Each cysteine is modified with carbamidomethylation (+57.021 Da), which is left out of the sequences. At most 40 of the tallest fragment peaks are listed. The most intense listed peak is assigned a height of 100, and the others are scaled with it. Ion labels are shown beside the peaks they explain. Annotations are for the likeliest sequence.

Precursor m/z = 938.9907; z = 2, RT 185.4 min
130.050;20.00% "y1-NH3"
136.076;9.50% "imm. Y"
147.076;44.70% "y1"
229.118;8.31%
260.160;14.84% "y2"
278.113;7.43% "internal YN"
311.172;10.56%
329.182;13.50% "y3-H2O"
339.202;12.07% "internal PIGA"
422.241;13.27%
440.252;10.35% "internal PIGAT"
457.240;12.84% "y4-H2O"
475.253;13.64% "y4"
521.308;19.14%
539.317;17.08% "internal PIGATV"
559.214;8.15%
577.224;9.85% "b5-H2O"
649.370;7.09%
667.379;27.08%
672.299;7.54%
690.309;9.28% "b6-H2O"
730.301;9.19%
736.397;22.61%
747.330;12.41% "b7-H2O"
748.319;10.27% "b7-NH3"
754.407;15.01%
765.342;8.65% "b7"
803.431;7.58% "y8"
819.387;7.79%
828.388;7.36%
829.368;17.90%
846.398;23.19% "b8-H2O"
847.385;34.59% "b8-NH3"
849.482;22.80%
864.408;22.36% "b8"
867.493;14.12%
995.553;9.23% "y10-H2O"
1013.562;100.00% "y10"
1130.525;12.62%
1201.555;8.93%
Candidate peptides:
- ETYNSLGVPIGATVQSIQ	90%
Share of listed intensity explained: 64%
Bonds covered: 6 of 17
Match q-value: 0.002
Observed mass: 1875.967 Da
Specificity: one end was not made by the enzyme
Order not shown by the fragments: E1-G7, P9-I10, G11-V14, Q15-S16

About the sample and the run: Recorded for this sample: organism: Synechococcus; treatment: cyanophage infection. Enzymatic digestion was performed using trypsin. Acquisition: HCD on Q Exactive.